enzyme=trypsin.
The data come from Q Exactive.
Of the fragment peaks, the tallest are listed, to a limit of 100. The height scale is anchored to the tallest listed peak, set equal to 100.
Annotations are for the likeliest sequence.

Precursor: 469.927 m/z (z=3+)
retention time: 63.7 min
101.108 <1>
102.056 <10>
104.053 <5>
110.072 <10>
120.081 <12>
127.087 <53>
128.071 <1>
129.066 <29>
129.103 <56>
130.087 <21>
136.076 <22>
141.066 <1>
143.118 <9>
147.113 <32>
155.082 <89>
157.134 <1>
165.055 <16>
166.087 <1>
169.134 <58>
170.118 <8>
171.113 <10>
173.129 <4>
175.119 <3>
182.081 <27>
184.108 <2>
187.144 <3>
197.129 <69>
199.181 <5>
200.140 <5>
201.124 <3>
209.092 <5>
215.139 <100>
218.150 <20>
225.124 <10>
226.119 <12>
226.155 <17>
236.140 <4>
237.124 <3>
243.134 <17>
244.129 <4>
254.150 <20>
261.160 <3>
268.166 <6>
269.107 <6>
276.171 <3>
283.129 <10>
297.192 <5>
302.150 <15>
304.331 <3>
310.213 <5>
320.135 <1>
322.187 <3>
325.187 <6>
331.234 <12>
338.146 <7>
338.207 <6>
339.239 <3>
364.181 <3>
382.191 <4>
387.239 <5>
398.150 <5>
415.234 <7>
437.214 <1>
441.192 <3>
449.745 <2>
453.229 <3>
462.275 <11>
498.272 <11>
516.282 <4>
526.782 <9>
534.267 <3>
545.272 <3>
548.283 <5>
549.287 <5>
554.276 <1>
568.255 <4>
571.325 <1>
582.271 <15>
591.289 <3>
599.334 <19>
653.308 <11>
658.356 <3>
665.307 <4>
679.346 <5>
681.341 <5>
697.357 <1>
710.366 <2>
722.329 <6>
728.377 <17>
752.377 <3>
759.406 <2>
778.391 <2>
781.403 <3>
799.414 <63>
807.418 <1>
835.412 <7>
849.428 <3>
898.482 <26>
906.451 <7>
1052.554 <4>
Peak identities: 147.113 [y1 +K], 218.150 [y2 +A], 331.234 [y3 +L], 462.275 [y4 +M], 599.334 [y5 +H], 728.377 [y6 +E], 799.414 [y7 +A], 898.482 [y8 +V], 449.745 [y8²⁺], 498.272 [y9²⁺ +P], 1052.554 [y10 +G], 526.782 [y10²⁺], 243.134 [b2 +EI], 129.103 [y1-H2O], 130.087 [y1-NH3], 200.140 [y2-H2O], 201.124 [y2-NH3], 710.366 [y6-H2O], 781.403 [y7-H2O], 225.124 [b2-H2O], 338.207 [b3-H2O], 102.056 [a1], 215.139 [a2], 254.150 [int. GPV], 268.166 [int. IGP], 320.135 [int. AEH-H2O], 325.187 [int. GPVA], 338.146 [int. AEH], 382.191 [int. HML], 398.150 [int. EHM], 437.214 [int. VAEH], 453.229 [int. HMLA], 534.267 [int. PVAEH], 665.307 [int. PVAEHM], 101.108 [K immonium], 104.053 [M immonium], 110.072 [H immonium]
Best match: EIIGPVAEHMLAK, firm
Bond coverage: 11 of 12
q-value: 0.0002
Order not fixed by the main ion series: E1-I2